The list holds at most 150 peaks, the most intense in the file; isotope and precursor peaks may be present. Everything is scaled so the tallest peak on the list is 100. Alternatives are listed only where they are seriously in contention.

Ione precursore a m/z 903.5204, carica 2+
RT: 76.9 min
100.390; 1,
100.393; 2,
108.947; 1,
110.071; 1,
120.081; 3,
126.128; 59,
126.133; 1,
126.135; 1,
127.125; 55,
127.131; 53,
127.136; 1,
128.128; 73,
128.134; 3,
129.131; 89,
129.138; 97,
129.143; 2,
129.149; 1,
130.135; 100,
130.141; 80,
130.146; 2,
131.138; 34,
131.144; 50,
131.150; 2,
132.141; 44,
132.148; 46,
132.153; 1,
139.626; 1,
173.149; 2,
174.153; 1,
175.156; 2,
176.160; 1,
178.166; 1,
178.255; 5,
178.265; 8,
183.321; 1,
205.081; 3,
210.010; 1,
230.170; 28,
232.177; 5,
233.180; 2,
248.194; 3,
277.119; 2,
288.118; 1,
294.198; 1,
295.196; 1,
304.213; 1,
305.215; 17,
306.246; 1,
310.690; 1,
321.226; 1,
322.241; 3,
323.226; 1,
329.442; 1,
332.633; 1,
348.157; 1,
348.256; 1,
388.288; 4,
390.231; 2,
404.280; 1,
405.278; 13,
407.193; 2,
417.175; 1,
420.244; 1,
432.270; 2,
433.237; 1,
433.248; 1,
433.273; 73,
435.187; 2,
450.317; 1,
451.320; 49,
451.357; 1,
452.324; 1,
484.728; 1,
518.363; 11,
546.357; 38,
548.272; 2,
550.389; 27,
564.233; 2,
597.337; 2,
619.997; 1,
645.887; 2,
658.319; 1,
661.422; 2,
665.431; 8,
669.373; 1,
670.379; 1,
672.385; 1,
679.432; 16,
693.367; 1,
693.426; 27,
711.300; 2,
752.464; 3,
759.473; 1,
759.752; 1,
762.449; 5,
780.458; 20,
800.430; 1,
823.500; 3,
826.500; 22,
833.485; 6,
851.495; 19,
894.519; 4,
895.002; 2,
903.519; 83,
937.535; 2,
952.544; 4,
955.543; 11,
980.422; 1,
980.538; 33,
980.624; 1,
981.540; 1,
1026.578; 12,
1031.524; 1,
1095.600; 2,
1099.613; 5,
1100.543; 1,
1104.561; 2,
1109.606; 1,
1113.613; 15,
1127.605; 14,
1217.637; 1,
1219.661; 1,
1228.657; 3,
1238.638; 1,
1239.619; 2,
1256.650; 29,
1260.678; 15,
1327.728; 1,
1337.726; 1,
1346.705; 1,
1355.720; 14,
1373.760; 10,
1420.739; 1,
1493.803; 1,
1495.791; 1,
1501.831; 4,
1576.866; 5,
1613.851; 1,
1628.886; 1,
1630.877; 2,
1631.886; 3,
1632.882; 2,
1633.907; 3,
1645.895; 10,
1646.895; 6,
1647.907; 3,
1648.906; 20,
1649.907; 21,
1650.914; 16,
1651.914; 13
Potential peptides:
  (tmtpro)-QIFSAEFEVK(tmtpro) (prob. 99%)
Modifications: a TMTpro tag on the N-terminus and a TMTpro tag on K10 | Theoretical neutral mass: 1805.0220 Da | Intensity explained: 85% | Bonds covered: 9 of 9 | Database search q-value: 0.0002 | Protein's organism: Mus musculus
Ion assignments: 120.08: imm. F; 126.13: reporter ion; 126.13: reporter ion; 126.14: reporter ion; 127.13: reporter ion; 127.13: reporter ion; 127.14: reporter ion; 128.13: reporter ion; 128.13: reporter ion; 129.13: reporter ion; 129.14: reporter ion; 129.14: reporter ion; 130.14: reporter ion; 130.14: reporter ion; 130.15: reporter ion; 131.14: reporter ion; 131.14: reporter ion; 131.15: reporter ion; 132.14: reporter ion; 132.15: reporter ion; 132.15: reporter ion; 277.12: EF internal; 288.12: SAE internal; 305.22: cleaved tag; 348.16: AEF internal; 405.28: a1; 433.27: b1; 435.19: FSAE internal; 451.32: y1; 452.32: y1+i; 518.36: a2; 546.36: b2; 550.39: y2; 661.42: y3-18; 665.43: a3; 679.43: y3; 693.43: b3; 752.46: a4; 762.45: b4-18; 780.46: b4; 823.50: a5; 826.50: y4; 833.49: b5-18; 851.50: b5; 894.52: parent-18^2; 895.00: parent-17^2; 903.52: parent^2; 937.54: y5-18; 952.54: a6; 955.54: y5; 980.54: b6; 981.54: b6+i; 1026.58: y6; 1095.60: y7-18; 1099.61: a7; 1113.61: y7; 1127.61: b7; 1228.66: a8; 1238.64: b8-18; 1239.62: b8-17; 1256.65: b8; 1260.68: y8; 1327.73: a9; 1355.72: b9; 1373.76: y9

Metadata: Sample organism: Mus musculus. Peptides were produced with trypsin as the protease. Spectra were acquired by HCD fragmentation; the instrument was Orbitrap Fusion Lumos.